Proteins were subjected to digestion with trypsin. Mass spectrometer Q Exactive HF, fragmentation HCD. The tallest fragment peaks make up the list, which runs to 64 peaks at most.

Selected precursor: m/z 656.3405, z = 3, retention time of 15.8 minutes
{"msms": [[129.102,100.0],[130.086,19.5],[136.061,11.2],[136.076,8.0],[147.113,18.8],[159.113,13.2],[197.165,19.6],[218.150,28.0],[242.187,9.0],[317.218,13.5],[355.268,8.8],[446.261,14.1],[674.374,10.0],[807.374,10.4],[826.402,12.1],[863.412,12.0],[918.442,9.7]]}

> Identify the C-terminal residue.
K = lysine.

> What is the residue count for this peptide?
The peptide has 17 residues.

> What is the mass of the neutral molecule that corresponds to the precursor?
From (m/z − 1.00728) × 3 we get 1966.000 Da.

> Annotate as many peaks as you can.
mz,ion
147.113,y1+
218.150,y2+
317.218,y3+
159.113,y3++
446.261,y4+
674.374,y6+
918.442,y8+
863.412,y15++
242.187,b2+
355.268,b3+
129.102,y1-H2O+
130.086,y1-NH3+

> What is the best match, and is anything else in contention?
* KIIKDGEQHEDLN(deam)EVAK (98%)

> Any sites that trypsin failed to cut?
2 found, after K1 and K4.

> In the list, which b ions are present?
b2 and b3.